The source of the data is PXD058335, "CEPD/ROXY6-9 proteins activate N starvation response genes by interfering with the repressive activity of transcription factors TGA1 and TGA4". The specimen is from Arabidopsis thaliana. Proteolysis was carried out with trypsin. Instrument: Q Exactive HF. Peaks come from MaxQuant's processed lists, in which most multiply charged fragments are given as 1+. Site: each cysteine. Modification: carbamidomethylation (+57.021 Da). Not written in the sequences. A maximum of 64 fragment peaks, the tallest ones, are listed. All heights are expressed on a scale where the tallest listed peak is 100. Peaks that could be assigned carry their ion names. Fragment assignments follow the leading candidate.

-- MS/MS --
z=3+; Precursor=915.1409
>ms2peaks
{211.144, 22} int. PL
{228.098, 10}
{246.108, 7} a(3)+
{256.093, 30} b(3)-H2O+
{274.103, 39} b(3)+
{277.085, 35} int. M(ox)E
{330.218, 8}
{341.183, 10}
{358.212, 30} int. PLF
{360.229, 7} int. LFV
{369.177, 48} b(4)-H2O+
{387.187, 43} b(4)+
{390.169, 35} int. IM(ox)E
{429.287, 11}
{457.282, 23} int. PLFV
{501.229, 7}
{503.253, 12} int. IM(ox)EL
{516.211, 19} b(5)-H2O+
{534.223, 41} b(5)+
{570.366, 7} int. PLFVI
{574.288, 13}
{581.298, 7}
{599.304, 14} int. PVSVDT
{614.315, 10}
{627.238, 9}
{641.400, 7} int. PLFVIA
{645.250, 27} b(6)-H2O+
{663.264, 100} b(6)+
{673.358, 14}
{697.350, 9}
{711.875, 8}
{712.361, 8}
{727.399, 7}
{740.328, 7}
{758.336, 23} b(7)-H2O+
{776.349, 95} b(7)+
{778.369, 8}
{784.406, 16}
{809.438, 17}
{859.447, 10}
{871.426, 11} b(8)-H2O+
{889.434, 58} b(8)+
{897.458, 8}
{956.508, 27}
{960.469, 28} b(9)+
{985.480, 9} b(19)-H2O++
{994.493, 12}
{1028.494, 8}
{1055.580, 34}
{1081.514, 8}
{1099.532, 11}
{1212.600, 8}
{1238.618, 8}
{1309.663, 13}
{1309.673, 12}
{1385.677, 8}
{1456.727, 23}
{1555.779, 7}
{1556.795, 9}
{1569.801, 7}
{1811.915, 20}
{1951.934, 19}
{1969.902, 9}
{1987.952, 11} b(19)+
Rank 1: (fo)-SGTIM(ox)ELLAEDGKPVSVDTPLFVIAP (uncertain)
Precursor neutral mass: 2742.401 Da